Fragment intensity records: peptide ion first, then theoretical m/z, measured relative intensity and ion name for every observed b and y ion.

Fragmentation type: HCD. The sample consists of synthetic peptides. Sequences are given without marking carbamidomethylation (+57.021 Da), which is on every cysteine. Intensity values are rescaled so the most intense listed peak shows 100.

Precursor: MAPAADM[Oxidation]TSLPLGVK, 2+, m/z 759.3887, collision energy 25
147.113	4	y1
203.085	2	b2
300.138	1	b3
303.203	1	y3
371.175	2	b4
442.212	1	b5
513.340	6	y5
658.350	100	y13^2
693.869	5	y14^2
713.456	2	y7
814.503	2	y8
961.539	3	y9
1076.566	5	y10
1147.603	5	y11
1218.640	2	y12
1315.693	3	y13

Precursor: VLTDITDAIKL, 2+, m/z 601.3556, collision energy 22
132.102	2	y1
213.160	46	b2
260.197	22	y2
314.207	8	b3
373.281	2	y3
429.234	6	b4
444.318	2	y4
495.279	11	y9^2
535.808	5	b10^2
542.318	6	b5
551.821	5	y10^2
559.345	5	y5
643.366	1	b6
660.393	15	y6
758.393	1	b7
773.477	8	y7
829.430	6	b8
888.504	16	y8
942.514	16	b9
989.551	100	y9
1102.635	8	y10

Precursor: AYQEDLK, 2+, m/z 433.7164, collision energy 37
147.113	100	y1
235.108	14	b2
260.197	89	y2
375.224	49	y3
504.266	36	y4
632.325	28	y5
795.388	6	y6

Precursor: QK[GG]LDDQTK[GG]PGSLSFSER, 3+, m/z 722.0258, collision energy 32
175.119	4	y1
371.204	3	b2
484.288	3	b3
490.246	15	y9^2
538.262	4	y4
611.315	5	y10^2
625.294	10	y5
714.342	2	b5
738.378	6	y6
825.410	11	y7
842.400	2	b6
882.432	16	y8
943.448	7	b7
979.484	100	y9
1018.506	2	y16^2
1185.586	1	b8
1221.622	2	y10